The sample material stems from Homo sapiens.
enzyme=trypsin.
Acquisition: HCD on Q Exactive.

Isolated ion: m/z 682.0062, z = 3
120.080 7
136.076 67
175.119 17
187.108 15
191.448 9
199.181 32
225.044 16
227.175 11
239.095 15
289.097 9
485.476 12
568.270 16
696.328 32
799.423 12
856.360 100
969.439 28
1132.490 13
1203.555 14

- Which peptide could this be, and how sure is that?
  ILLDDTGLAYIC[+57.0215]QTYER - firm

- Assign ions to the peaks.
  856.36: y6
136.08: Y immonium
696.33: y5
199.18: a2
969.44: y7
175.12: y1
568.27: y4
1203.56: y9
1132.49: y8
227.18: b2
289.10: int(C[+57.0215]Q)

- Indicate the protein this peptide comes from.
  CCR4-NOT transcription complex subunit 9 (CNOT9, Q92600), residues 189 to 205.

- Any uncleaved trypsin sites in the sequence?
  There are none.